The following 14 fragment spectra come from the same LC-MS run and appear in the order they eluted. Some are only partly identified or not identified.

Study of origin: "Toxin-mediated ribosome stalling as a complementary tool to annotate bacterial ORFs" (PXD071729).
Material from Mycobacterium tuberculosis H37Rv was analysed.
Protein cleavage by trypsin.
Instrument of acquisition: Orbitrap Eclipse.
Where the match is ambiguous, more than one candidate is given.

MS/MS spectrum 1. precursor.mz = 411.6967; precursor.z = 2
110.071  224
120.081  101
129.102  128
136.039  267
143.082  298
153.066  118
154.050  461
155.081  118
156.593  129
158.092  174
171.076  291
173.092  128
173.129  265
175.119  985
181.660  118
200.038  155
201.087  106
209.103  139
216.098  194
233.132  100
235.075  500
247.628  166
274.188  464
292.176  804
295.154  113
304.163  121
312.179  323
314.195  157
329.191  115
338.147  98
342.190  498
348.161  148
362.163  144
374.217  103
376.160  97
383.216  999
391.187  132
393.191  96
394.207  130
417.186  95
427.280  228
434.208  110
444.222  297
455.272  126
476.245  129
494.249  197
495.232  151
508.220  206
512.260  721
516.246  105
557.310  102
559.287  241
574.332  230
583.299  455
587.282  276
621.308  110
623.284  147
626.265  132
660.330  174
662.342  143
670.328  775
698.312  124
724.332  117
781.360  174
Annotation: 175.119: y1 +R, 393.191: y3 +M(ox)A, 508.220: y4 +D, 621.308: y5 +I, 201.087: b2 +EA, 158.092: y1-NH3, 329.191: y3-CH4SO, 376.160: y3-NH3, 444.222: y4-CH4SO, 173.092: a2
Proposed sequence: EAIDM(ox)AR as its M+1 isotope
Estimated confidence: tentative
Other candidates: nothing close

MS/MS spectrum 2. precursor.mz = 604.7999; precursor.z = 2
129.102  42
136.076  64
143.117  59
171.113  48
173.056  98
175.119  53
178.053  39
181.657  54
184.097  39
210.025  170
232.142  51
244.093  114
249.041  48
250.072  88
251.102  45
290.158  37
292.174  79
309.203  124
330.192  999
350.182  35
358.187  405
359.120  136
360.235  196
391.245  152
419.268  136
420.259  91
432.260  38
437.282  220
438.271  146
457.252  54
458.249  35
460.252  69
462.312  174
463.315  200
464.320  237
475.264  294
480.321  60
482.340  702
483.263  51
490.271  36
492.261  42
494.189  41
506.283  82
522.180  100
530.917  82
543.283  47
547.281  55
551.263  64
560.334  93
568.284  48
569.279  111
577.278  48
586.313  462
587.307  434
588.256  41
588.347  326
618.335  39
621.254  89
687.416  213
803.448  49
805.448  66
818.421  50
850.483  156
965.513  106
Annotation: 360.235: y3 +GRK, 475.264: y4 +N(deam), 588.347: y5 +I, 687.416: y6 +V, 850.483: y7 +Y, 965.513: y8 +D, 547.281: y10(2+) +GA, 173.056: b2 +DG, 244.093: b3 +A, 359.120: b4 +D, 522.180: b5 +Y, 621.254: b6 +V, 129.102: y1-H2O, 457.252: y4-H2O, 494.189: a5, 136.076: imm Y
Proposed sequence: DGADYVIN(deam)GRK
Estimated confidence: firm
Other candidates: nothing close

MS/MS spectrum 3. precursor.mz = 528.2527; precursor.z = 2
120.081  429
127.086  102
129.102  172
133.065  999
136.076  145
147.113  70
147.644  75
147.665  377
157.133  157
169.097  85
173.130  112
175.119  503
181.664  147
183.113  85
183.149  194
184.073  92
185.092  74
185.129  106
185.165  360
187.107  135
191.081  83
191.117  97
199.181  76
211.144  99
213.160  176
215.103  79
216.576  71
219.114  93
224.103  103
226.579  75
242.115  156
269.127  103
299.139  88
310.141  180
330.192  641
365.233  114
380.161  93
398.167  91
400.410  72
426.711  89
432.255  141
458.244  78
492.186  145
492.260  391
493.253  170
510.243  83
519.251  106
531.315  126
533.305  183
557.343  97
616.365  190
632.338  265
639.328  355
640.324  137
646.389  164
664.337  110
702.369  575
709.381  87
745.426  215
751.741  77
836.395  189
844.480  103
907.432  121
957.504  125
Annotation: 175.119: y1 +R, 533.305: y5, 836.395: y8 +GDM, 907.432: y9 +A, 219.114: b2 +FA, 191.117: a2, 120.081: imm F
Proposed sequence: FAGDMSTAVR as its M+1 isotope
Estimated confidence: fair
Other candidates: nothing close

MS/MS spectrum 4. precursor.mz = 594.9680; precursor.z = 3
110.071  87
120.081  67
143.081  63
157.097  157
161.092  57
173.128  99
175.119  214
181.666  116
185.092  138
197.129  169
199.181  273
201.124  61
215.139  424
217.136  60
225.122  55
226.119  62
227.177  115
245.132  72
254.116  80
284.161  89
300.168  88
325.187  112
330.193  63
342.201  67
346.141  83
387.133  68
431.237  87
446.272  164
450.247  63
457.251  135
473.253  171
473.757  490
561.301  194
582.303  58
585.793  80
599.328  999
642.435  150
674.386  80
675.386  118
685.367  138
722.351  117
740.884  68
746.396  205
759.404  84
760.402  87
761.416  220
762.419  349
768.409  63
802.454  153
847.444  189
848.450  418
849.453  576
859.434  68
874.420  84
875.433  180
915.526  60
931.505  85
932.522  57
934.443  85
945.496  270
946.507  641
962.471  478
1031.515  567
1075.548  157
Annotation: 175.119: y1 +R, 446.272: y4 +SAL, 561.301: y5 +D, 674.386: y6 +L, 761.416: y7 +S, 848.450: y8 +S, 945.496: y9 +P, 473.253: y9(2+), 934.443: b8, 473.757: y9(2+) M+1, 675.386: y6 M+1, 762.419: y7 M+1, 849.453: y8 M+1, 946.507: y9 M+1
Proposed sequence: AM(ox)GYRELPSSLDSALR as its M+1 isotope
Estimated confidence: good
Other candidates: nothing close

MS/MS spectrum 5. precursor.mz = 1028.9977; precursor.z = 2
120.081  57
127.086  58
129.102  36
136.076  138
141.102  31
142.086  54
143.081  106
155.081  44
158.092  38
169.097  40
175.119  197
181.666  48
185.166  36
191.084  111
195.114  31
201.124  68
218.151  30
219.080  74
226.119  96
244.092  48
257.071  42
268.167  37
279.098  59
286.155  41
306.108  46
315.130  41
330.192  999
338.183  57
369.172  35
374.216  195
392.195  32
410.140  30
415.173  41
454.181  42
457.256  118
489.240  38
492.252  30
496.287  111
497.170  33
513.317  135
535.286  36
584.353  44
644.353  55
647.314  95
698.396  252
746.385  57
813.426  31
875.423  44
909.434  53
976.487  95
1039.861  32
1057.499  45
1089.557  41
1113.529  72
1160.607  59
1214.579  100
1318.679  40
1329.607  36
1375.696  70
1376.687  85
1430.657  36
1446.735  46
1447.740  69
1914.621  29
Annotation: 175.119: y1 +R, 513.317: y4 +PLQ, 584.353: y5 +A, 698.396: y6 +N, 813.426: y7 +D, 976.487: y8 +Y, 1089.557: y9 +I, 1160.607: y10 +A, 1318.679: y12 +GT, 1375.696: y13 +G, 1446.735: y14 +A, 219.080: b2 +SM, 497.170: b4 +YD, 158.092: y1-NH3, 286.155: y2-NH3, 496.287: y4-NH3, 191.084: a2, 410.140: int. MYD, 136.076: imm Y, 1447.740: y14 M+1
Proposed sequence: SMYDLAGGTAIYDNAPLQR as its M+1 isotope
Estimated confidence: firm
Other candidates: nothing close

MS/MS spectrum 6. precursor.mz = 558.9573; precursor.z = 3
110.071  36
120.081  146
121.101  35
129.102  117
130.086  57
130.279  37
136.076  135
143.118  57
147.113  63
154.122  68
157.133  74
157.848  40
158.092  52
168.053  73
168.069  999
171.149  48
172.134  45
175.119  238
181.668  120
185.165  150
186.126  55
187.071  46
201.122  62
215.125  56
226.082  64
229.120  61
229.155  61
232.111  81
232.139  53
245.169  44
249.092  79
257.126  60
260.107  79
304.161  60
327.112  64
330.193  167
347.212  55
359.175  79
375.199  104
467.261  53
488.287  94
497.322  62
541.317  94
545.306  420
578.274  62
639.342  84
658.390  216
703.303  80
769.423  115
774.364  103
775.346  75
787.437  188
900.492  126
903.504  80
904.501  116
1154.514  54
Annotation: 175.119: y1 +R, 304.161: y2 +E, 375.199: y3 +A, 488.287: y4 +L, 545.306: y5 +G, 658.390: y6 +L, 787.437: y7 +E, 260.107: b2 +C(cam)V, 359.175: b3 +V, 703.303: b7, 158.092: y1-NH3, 769.423: y7-H2O, 232.111: a2
Proposed sequence: C(cam)VVSAGEALELGLAER as its M+1 isotope
Estimated confidence: firm
Other candidates: nothing close

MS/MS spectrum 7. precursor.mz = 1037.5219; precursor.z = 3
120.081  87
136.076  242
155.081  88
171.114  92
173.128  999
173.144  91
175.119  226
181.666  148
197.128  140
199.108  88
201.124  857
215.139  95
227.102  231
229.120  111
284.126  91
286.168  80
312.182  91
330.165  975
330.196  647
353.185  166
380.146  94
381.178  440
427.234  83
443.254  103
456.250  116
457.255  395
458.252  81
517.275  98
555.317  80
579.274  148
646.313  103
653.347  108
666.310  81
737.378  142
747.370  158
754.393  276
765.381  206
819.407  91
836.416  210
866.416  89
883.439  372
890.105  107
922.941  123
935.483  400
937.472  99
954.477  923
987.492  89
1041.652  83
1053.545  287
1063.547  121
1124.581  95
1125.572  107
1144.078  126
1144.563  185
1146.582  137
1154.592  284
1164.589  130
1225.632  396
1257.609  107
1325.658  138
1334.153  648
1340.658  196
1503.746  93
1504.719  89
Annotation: 175.119: y1 +R, 312.182: y2 +H, 653.347: y5 +NNL, 754.393: y6 +T, 883.439: y7 +E, 954.477: y8 +A, 1053.545: y9 +V, 1154.592: y10 +T, 1225.632: y11 +A, 1340.658: y12 +D, 1144.078: y22(2+), 1334.153: y26(2+), 201.124: b2 +TV, 330.165: b3 +E, 443.254: b4 +I, 737.378: y6-NH3, 866.416: y7-NH3, 1325.658: y26-NH3(2+), 173.128: a2, 155.081: int. PG, 171.114: int. VA, 199.108: int. PT, 227.102: int. PE, 229.120: int. VE, 284.126: int. GPE, 380.146: int. TYD, 381.178: int. PGPE, 555.317: int. PTSVAV, 136.076: imm Y
Proposed sequence: TVEIPGPEPTSVAVGATYDATVAETNNLHR as its M+1 isotope
Estimated confidence: firm
Other candidates: nothing close

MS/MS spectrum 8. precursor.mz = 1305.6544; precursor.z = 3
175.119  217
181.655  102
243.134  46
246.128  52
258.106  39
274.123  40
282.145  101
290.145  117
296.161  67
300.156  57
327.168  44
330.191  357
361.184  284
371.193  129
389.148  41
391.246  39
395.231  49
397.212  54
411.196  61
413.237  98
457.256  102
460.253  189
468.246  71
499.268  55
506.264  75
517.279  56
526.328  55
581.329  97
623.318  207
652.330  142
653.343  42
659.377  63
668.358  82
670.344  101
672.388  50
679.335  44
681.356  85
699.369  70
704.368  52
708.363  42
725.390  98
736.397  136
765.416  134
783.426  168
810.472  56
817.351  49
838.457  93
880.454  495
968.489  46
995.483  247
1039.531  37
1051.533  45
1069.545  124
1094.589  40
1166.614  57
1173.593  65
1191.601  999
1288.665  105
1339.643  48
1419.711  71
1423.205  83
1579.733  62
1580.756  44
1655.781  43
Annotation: 175.119: y1 +R, 290.145: y2 +D, 361.184: y3 +A, 460.253: y4 +V, 623.318: y5 +Y, 736.397: y6 +L, 880.454: y8 +GS, 995.483: y9 +D, 1191.601: y11 +PV, 1419.711: y13 +ID, 1579.733: y14 +C(cam), 1423.205: y29(2+), 243.134: b2 +IE, 371.193: b3 +Q, 468.246: b4 +P, 670.344: b6 +TT, 783.426: b7 +I, 968.489: b9 +GQ, 1069.545: b10 +T, 1166.614: b11 +P, 1173.593: y11-H2O, 652.330: b6-H2O, 765.416: b7-H2O, 1051.533: b10-H2O, 246.128: int. LC(cam)-CO, 258.106: int. EQ, 274.123: int. LC(cam), 282.145: int. PTT-H2O, 296.161: int. TPP, 300.156: int. PTT, 327.168: int. QPT, 389.148: int. C(cam)ID, 397.212: int. TPPT, 413.237: int. PTTI, 581.329: int. PPTTAL
Proposed sequence: IEQPTTIGQTPPTTALSGIGSGGGLC(cam)IDPVDGSLYVADR as its M+1 isotope
Estimated confidence: firm
Other candidates: nothing close

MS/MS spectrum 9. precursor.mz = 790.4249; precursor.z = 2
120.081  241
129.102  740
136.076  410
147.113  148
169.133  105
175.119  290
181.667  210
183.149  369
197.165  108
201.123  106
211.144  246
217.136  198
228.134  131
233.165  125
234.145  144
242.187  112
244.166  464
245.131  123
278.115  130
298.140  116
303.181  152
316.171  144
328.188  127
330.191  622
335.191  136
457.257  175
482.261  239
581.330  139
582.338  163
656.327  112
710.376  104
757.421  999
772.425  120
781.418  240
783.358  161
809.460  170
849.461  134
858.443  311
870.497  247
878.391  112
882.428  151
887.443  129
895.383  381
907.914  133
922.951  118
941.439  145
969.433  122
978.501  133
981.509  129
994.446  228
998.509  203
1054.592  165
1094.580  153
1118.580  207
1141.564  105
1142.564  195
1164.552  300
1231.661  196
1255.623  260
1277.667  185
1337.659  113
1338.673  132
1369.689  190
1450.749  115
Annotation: 147.113: y1 +K, 234.145: y2 +S, 335.191: y3 +T, 482.261: y4 +F, 581.330: y5 +V, 710.376: y6 +E, 1094.580: y10, 1337.659: y12 +EN, 1450.749: y13 +L, 242.187: b2 +KL, 998.509: b9, 129.102: y1-H2O, 781.418: precursor-NH3(2+), 120.081: imm F, 582.338: y5 M+1, 1338.673: y12 M+1
Proposed sequence: KLENGEVVEVFTSK as its M+1 isotope
Estimated confidence: firm
Other candidates: nothing close

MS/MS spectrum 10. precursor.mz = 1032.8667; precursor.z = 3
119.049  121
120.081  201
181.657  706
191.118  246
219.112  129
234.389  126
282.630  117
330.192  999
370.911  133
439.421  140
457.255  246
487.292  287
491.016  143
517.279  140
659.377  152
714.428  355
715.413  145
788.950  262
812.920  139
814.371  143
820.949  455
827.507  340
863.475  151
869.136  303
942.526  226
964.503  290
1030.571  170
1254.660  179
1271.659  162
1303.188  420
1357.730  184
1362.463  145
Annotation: 714.428: y7, 827.507: y8 +I, 942.526: y9 +D, 820.949: y16(2+), 219.112: b2 +FA, 814.371: b8, 191.118: a2, 120.081: imm F
Proposed sequence: FAADSPPQTVDVGAVPNGLM(ox)GLDIGPGSIKR as its M+1 isotope
Estimated confidence: tentative
Other candidates: FAADSPPQ(deam)TVDVGAVPNGLM(ox)GLDIGPGSIKR, speculative
A deamidated peptide is hard to tell from a heavier isotope of the unmodified one.

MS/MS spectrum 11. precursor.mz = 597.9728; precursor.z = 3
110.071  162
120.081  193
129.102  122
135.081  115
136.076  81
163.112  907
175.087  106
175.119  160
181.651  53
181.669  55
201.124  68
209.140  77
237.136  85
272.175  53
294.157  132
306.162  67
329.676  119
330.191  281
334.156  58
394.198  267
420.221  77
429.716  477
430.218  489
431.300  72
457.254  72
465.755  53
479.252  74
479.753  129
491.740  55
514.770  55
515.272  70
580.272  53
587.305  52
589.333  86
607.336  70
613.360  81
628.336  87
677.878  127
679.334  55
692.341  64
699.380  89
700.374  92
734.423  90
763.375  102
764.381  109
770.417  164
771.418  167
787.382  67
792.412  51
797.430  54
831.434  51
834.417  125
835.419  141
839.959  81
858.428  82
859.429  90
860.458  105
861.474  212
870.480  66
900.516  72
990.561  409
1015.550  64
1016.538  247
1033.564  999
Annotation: 175.119: y1 +R, 692.341: y5, 763.375: y6 +A, 834.417: y7 +A, 237.136: b2 +HV, 294.157: b3 +G, 587.305: b6 +VHG, 329.676: b7(2+) +A, 787.382: b8 +E, 394.198: b8(2+), 858.428: b9 +A, 429.716: b9(2+), 479.252: b10(2+) +V, 514.770: b11(2+) +A, 699.380: y6-CH4SO, 770.417: y7-CH4SO, 209.140: a2, 110.071: imm H, 430.218: b9(2+) M+1, 479.753: b10(2+) M+1, 515.272: b11(2+) M+1, 764.381: y6 M+1, 771.418: y7-CH4SO M+1, 835.419: y7 M+1, 859.429: b9 M+1
Proposed sequence: HVGVHGAEAVAAQEM(ox)LR as its M+1 isotope
Estimated confidence: firm
Other candidates: nothing close

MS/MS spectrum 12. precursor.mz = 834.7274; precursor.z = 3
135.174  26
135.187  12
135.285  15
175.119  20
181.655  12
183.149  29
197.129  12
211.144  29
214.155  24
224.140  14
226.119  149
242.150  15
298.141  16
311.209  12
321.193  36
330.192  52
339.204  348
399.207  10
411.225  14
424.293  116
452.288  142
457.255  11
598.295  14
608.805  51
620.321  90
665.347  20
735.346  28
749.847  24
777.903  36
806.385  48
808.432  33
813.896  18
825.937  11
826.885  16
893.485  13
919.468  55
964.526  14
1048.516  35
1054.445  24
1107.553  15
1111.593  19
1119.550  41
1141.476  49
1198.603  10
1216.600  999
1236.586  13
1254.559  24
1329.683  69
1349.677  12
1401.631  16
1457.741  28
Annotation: 598.295: y6, 808.432: y8 +PL, 1107.553: y11 +GNQ, 1236.586: y12 +E, 1349.677: y13 +I, 919.468: y9-NH3, 1048.516: y20-NH3(2+)
Proposed sequence: EGDSDSFAMVIIEGNQPLGDAAHK as its M+1 isotope
Estimated confidence: tentative
Other candidates: nothing close

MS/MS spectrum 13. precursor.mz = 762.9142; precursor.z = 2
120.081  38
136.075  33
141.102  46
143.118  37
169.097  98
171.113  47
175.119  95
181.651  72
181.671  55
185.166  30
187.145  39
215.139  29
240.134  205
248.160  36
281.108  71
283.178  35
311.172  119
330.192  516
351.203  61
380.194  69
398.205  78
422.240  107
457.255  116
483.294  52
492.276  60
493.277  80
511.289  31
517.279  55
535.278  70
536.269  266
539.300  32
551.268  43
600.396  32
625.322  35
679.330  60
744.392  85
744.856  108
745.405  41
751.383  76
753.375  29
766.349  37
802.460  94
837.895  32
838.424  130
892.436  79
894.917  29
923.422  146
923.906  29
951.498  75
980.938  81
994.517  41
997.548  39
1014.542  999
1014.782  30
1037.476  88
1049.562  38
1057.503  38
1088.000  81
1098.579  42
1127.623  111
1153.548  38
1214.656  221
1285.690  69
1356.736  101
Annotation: 175.119: y1 +R, 802.460: y8, 1014.542: y10 +PD, 1127.623: y11 +L, 1214.656: y12 +S, 1285.690: y13 +A, 1356.736: y14 +A, 169.097: b2 +PA, 240.134: b3 +A, 311.172: b4 +A, 398.205: b5 +S, 511.289: b6 +L, 380.194: b5-H2O, 493.277: b6-H2O, 141.102: a2, 283.178: a4, 483.294: a6
Proposed sequence: PAAASLPDAMGALLAR
Estimated confidence: good
Other candidates: nothing close

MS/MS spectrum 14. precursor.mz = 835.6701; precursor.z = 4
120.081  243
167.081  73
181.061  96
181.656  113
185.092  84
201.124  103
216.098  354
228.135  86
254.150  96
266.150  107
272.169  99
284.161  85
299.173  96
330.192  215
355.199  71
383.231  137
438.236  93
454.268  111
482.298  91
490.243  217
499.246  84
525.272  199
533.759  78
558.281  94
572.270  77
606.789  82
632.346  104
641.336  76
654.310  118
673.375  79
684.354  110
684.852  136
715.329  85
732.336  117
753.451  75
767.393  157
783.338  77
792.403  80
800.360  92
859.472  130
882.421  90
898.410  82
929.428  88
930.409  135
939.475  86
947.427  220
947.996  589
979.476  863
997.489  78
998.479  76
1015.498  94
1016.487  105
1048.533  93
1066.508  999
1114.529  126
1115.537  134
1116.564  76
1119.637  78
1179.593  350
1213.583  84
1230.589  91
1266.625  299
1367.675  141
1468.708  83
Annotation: 438.236: y3 +TW(kyn)K, 525.272: y4 +S, 654.310: y5 +E, 767.393: y6 +I, 882.421: y7 +D, 979.476: y8 +P, 490.243: y8(2+), 1066.508: y9 +S, 533.759: y9(2+), 1179.593: y10 +I, 1266.625: y11 +S, 1367.675: y12 +T, 1468.708: y13 +T, 216.098: b2 +SQ, 572.270: b6, 800.360: b9 +NGG, 947.427: b10 +F, 1230.589: b13 +PSV, 783.338: b9-NH3, 930.409: b10-NH3, 167.081: int. PS-H2O, 185.092: int. PS, 201.124: int. VT, 266.150: int. PSV-H2O, 284.161: int. PSV, 383.231: int. PSVV, 482.298: int. PSVVV, 120.081: imm F
Proposed sequence: SQPSTANGGFPSVVVTAVTATTSISPDIESTW(kyn)K
Estimated confidence: good
Other candidates: nothing close